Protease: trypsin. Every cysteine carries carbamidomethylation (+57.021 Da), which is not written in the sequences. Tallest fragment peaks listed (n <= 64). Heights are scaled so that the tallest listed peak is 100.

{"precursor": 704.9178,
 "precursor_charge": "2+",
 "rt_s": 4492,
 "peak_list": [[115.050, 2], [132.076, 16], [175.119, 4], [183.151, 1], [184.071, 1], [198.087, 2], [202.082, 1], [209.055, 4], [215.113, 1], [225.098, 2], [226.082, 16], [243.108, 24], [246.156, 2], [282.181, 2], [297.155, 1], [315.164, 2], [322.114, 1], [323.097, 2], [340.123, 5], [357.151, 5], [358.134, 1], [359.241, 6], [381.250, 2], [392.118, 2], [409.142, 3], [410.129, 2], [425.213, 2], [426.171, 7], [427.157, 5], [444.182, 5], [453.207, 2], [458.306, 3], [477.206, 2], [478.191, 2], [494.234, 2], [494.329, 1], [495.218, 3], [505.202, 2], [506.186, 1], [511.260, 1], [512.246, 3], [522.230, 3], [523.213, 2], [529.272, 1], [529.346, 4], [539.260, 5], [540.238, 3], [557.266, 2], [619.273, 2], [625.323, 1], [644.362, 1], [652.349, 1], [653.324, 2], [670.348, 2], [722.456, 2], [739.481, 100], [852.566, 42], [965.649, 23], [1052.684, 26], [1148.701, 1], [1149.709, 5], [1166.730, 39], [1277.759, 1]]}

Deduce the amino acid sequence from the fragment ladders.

For the precursor at m/z 704.9178 in charge state 2+, the neutral mass is 1407.821 Da.

Take water plus a proton (19.018) as the start and read the y series from the C-terminus:
y1 175.119: +156.101 = R
y2 246.156: +71.037 = A
y3 359.241: +113.085 = L/I
y4 458.306: +99.065 = V
y5 529.346: +71.040 = A
y7 739.481: +210.135 = a gap that could be L/I + P
y8 852.566: +113.085 = L/I
y9 965.649: +113.083 = L/I
y10 1052.684: +87.035 = S
y11 1166.730: +114.046 = N
From the last y ion up to MH+: 242.10 = a gap that could be N + Q

The b ions, taken from the N-terminus, build up from a proton (1.007):
b2 243.108: +242.101 = a gap that could be N + Q
b3 357.151: +114.043 = N
b4 444.182: +87.031 = S
b5 557.266: +113.084 = L/I
b6 670.348: +113.082 = L/I

Partial sequence: [242.101]NSLL[210.135]AVLAR. Each L may be isoleucine.

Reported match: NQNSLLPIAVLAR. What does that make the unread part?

The gap of 242.101 is NQ, calculated 242.102.
The gap of 210.135 is PI, calculated 210.137.
Its calculated mass is 1407.820 Da, and the precursor gives 1407.821.

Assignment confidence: 99%
Fragment annotation: y7 at 739.481, y8 at 852.566, y11 at 1166.730, y10 at 1052.684, b2 at 243.108, y9 at 965.649, b2-NH3 at 226.082, b4-H2O at 426.171, y3 at 359.241, y11-NH3 at 1149.709, b4-NH3 at 427.157, b3-NH3 at 340.123, b4 at 444.182, b5-H2O at 539.260, b3 at 357.151, y1 at 175.119, y5 at 529.346, y4 at 458.306, b5-NH3 at 540.238, b5 at 557.266, b6-NH3 at 653.324, internal-PIAV at 381.250, internal-NSL at 315.164, internal-PIA at 282.181, b2-H2O at 225.098, y2 at 246.156, b6 at 670.348, y7-NH3 at 722.456, internal-NS-H2O at 184.071, internal-NSL-H2O at 297.155, internal-NS at 202.082, a5 at 529.272, y11-H2O at 1148.701, y12-NH3 at 1277.759, a2 at 215.113